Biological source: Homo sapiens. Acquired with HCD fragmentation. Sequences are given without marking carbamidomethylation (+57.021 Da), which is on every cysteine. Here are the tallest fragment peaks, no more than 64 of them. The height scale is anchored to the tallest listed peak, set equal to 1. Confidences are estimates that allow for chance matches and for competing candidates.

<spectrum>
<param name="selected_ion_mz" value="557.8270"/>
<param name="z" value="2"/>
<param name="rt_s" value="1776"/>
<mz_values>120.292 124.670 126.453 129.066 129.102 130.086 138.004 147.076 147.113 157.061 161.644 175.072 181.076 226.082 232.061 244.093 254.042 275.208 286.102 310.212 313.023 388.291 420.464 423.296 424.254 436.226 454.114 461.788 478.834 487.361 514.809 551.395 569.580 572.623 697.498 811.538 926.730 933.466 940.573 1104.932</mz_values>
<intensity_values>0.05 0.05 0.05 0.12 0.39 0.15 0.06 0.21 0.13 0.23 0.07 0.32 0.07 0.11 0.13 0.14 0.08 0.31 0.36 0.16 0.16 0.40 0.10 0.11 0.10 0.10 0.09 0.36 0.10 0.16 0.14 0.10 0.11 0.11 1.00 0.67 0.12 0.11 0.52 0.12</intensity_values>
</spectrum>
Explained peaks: 147.113 (y1 +K) | 275.208 (y2 +K) | 388.291 (y3 +I) | 487.361 (y4 +V) | 697.498 (y6 +PL) | 811.538 (y7 +N) | 175.072 (b2 +SS) | 129.102 (y1-H2O) | 130.086 (y1-NH3) | 461.788 (y8-H2O^2) | 157.061 (b2-H2O) | 286.102 (b3-H2O) | 147.076 (a2) | 226.082 (EN-H2O internal) | 244.093 (EN internal) | 310.212 (PLV internal) | 423.296 (PLVI internal) | 424.254 (NPLV internal) | 551.395 (PLVIK internal)
Sequences that fit:
#1 SSENPLVIKK 0.99
Modified residues: none; Formula: C49H87N13O16; Theoretical neutral mass: 1113.6394 Da; Error: +0.1 ppm; Explained intensity: 69%; Cleavages seen: 7 of 9; Protein match: Uncharacterized protein C4orf17 (C4orf17, Q53FE4); Protein positions: 125-134; Neutral mass: 1113.639 Da; Order not shown by the fragments: P5-L6